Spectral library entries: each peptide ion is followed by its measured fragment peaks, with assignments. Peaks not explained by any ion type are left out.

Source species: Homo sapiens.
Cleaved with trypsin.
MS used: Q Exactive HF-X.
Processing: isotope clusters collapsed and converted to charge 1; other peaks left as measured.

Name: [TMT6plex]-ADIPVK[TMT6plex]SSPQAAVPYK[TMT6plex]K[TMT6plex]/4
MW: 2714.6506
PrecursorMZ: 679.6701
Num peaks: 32
226.119 5 int(PQ)
230.171 44 intact tag
273.213 3 a1
297.157 4 int(PQA)
301.208 4 b1
368.194 3 int(PQAA)
376.277 10 y1
416.235 27 b2
529.320 14 b3
626.375 2 b4
725.442 4 b5
733.536 6 y2
896.599 2 y3
993.653 64 y4
1054.704 2 a6
1082.701 11 b6
1092.721 6 y5
1141.734 3 a7
1163.757 5 y6
1169.734 7 b7
1228.772 7 a8
1234.799 5 y7
1238.756 5 b8-H2O
1256.765 19 b8
1453.879 3 a10
1481.877 11 b10
1524.917 3 a11
1552.915 10 b11
1623.952 17 b12
1723.023 7 b13
2187.354 10 y14
2715.671 100 parent
Conf.: 99%

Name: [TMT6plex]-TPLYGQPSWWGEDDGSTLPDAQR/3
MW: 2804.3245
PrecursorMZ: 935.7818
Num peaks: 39
101.071 11 immonium Q
102.055 7 immonium E
136.076 30 immonium Y
157.098 6 int(PS-CO)
158.093 6 y1-NH3
159.092 100 immonium W
167.082 9 int(PS-H2O)
175.120 36 y1
185.093 11 int(PS)
186.088 8 int(GQ)
213.088 6 int(PD)
226.119 11 int(QP)
230.171 69 intact tag
284.126 6 int(PDA)
303.224 7 a1
331.219 33 b1
353.162 11 int(PSW-H2O)
371.174 8 int(PSW)
374.216 56 y3
412.184 6 int(PDAQ)
513.362 8 a3
541.357 34 b3
569.270 11 y5-NH3
586.297 62 y5
676.424 9 a4
699.381 12 y6
704.419 37 b4
761.442 21 b5
800.428 13 y7
861.507 18 a6
889.502 65 b6
944.483 25 y9
1055.577 11 b8-H2O
1059.509 10 y10
1073.589 18 b8
1174.538 8 y11
1241.657 8 b9-H2O
1360.601 19 y13
1546.679 9 y14
Conf.: 99%

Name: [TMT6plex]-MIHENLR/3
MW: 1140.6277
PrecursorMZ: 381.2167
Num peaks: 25
102.055 3 immonium E
110.072 100 immonium H
112.087 3 immonium R-NH3
158.093 8 y1-NH3
175.119 29 y1
200.140 4 int(NL-CO)
228.135 2 int(NL)
230.171 35 intact tag
244.094 4 int(EN)
271.177 4 y2-NH3
288.204 4 y2
333.217 12 a1
361.212 41 b1
385.220 3 y3-NH3
402.247 11 y3
446.301 9 a2
474.296 27 b2
513.279 3 y4-H2O
531.290 21 y4
583.361 6 a3
611.355 7 b3
668.349 10 y5
740.399 3 b4
854.441 2 b5
1141.637 3 parent
Conf.: 99%

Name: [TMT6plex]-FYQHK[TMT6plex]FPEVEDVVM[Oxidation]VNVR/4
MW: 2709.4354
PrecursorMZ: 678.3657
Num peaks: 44
101.071 4 immonium Q
102.055 5 immonium E
110.072 45 immonium H
120.081 12 immonium F
136.076 9 immonium Y
175.119 18 y1
199.108 6 int(PE-CO)
214.119 4 int(VN)
227.103 15 int(PE)
230.171 88 intact tag
257.162 4 y2-NH3
274.188 4 y2
326.172 7 int(PEV)
349.245 4 a1
371.206 5 y3-NH3
374.172 4 int(FPE)
377.240 11 b1
487.300 19 y4
540.303 15 b2
570.243 6 int(PEVED)
570.338 33 y5-CH4SO
634.336 13 y5
640.367 3 a3
668.362 31 b3
669.406 28 y6-CH4SO
733.405 9 y6
768.475 9 y7-CH4SO
805.422 21 b4
883.502 11 y8-CH4SO
1012.545 8 y9-CH4SO
1111.612 5 y10-CH4SO
1134.686 18 a5
1162.680 100 b5
1281.755 35 a6
1309.749 61 b6
1337.710 4 y12-CH4SO
1406.802 5 b7
1507.850 10 a8
1535.845 37 b8
1606.918 9 a9
1634.914 10 b9
1763.955 5 b10
1860.969 6 b11-H2O
1878.984 52 b11
Conf.: 99%

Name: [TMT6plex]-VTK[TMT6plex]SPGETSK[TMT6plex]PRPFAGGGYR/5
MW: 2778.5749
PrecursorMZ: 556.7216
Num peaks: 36
102.055 4 immonium E
112.087 12 immonium R-NH3
120.081 4 immonium F
136.076 50 immonium Y
155.082 4 int(PG)
158.093 15 y1-NH3
175.119 40 y1
217.134 8 int(PF-CO)
230.171 100 intact tag
245.129 4 int(PF)
284.125 4 int(PGE)
301.244 15 a1
321.156 4 y2-NH3
329.239 14 b1
378.178 4 y3-NH3
430.287 6 b2
459.313 4 int(TK[TMT6plex])
509.248 10 y5
546.345 4 int(TK[TMT6plex]S)
580.285 9 y6
727.354 5 y7
759.551 3 a3
787.545 8 b3
824.406 17 y8
846.582 8 a4
874.578 13 b4
1028.652 8 b6
1060.534 8 y10-NH3
1077.560 4 y10
1129.700 5 a7
1157.695 8 b7
1622.899 5 y13
1675.038 8 a10
1703.034 8 b10
1888.990 4 y16-NH3
1939.161 3 b12-NH3
Conf.: 99%